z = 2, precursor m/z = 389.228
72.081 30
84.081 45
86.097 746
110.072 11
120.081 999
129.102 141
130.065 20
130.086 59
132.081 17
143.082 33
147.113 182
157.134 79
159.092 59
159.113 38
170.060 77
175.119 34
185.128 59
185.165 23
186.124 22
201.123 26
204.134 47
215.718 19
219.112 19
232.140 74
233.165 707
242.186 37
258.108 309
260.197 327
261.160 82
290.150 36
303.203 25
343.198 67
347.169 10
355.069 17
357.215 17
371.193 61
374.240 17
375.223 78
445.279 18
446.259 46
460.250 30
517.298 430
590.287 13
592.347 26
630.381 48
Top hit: FIAADLK (almost certain)
Modifications: none
Formula: C37H60N8O10
Theoretical neutral mass: 776.4432 Da
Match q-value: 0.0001
Protein match: Methyltransferase (FRAAL4035, Q0RIJ1)
Position in protein: 21-27
Observed mass: 776.441 Da
Residues the ladder does not order: none
Explained peaks:
120.081: imm F
86.097: imm L/I
233.165: a2
517.298: y5
260.197: y2
258.108: internal-AAD
147.113: y1
129.102: y1-H2O
261.160: b2
375.223: y3
371.193: internal-IAAD
130.086: y1-NH3
630.381: y6
446.259: y4
84.081: imm K-NH3
242.186: y2-H2O
143.082: internal-AA
357.215: y3-H2O
Probable second peptide in the scan: IAFAAVGK, charge 2, m/z 388.74; its peaks: b2 185.128, y2 204.134, y3 303.203, y4 374.240, y5 445.279, y6 592.347

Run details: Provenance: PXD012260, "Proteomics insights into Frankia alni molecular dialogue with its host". The sample comes from Frankia alni ACN14a. Sample conditions: strain: ACN14a. Protein cleavage by trypsin. The peptides were measured on Q Exactive.